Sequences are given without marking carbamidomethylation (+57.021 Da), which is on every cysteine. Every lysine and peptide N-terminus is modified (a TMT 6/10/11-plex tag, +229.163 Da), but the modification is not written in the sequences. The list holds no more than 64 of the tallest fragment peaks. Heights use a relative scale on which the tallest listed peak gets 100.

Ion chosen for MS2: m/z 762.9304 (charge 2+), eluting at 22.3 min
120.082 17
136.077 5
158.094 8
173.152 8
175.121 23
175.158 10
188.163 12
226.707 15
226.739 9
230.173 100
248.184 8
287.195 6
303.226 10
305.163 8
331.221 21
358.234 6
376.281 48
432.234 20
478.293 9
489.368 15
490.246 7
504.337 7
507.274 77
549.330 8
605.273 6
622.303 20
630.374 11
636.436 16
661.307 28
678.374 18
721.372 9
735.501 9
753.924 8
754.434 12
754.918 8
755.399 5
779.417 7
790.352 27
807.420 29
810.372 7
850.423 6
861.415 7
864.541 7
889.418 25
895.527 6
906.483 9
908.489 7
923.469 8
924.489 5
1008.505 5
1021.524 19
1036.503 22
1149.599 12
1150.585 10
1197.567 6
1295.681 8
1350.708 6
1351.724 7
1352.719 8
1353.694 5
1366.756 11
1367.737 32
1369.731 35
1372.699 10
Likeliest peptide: SN(+0.98)NDEVFIK [95%]
Modifications: deamidation on N2
Bond coverage: 6 of 8
Neutral mass: 1523.846 Da
Ion assignments: 230.173 cleaved tag, 376.281 y1, 661.307 b4, 790.352 b5, 889.418 b6, 1036.503 b7, 432.234 b2, 120.082 F immonium, 636.436 y3, 489.368 y2, 754.434 precursor-H2O++ M+1, 735.501 y4, 753.924 precursor-H2O++, 864.541 y5, 861.415 a6, 1008.505 a7

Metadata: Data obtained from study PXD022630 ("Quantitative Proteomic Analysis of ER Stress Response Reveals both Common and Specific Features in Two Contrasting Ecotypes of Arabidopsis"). Species: Arabidopsis thaliana. Proteins were proteolysed with trypsin. For these measurements the instrument was Q Exactive and fragmentation was done by HCD.